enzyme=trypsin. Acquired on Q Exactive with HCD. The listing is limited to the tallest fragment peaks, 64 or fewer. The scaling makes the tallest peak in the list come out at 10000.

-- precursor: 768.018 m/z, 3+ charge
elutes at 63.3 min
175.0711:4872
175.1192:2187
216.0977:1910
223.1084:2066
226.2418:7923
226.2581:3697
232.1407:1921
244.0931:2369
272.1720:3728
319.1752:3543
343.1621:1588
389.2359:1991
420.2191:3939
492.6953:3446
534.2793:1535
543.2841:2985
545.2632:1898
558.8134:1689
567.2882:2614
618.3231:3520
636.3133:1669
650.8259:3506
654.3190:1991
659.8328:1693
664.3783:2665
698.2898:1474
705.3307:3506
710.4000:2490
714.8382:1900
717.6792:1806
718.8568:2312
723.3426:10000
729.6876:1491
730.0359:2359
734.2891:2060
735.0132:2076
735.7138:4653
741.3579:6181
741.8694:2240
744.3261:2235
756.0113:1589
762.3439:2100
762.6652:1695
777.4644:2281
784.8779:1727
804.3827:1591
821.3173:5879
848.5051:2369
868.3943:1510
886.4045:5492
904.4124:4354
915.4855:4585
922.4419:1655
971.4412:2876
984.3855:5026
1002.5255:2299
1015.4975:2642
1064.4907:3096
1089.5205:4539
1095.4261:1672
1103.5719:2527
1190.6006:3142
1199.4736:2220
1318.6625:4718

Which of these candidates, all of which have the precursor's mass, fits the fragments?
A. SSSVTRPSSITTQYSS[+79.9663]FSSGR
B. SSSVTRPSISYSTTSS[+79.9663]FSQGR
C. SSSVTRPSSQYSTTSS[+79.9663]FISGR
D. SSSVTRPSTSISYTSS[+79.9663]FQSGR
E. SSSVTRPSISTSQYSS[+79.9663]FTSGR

SSSVTRPSISTSQYSS[+79.9663]FTSGR, listed as E. Tally of matched b and y ions: 10 for A, 8 for B, 7 for C, 10 for D and 22 for E.

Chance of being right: 95%
Peak labels:
| m/z | ion |
|---|---|
| 175.1192 | y1 |
| 232.1407 | y2 |
| 319.1752 | y3 |
| 420.2191 | y4 |
| 567.2882 | y5 |
| 734.2891 | y6 |
| 821.3173 | y7 |
| 984.3855 | y8 |
| 492.6953 | y8^2 |
| 1199.4736 | y10 |
| 971.4412 | y17^2 |
| 1064.4907 | y19^2 |
| 175.0711 | b2 |
| 618.3231 | b6 |
| 915.4855 | b9 |
| 1002.5255 | b10 |
| 1103.5719 | b11 |
| 1190.6006 | b12 |
| 1318.6625 | b13 |
| 659.8328 | b13^2 |
| 741.3579 | b14^2 |
| 784.8779 | b15^2 |
| 636.3133 | y6-98 |
| 723.3426 | y7-98 |
| 886.4045 | y8-98 |
| 1095.4261 | y9-17 |
| 922.4419 | y17-98^2 |
| 1015.4975 | y19-98^2 |
| 244.0931 | b3-18 |
| 343.1621 | b4-18 |
| 543.2841 | b11-18^2 |
| 650.8259 | b13-18^2 |
| 762.3439 | precursor-17^3 |
| 216.0977 | internal SQ |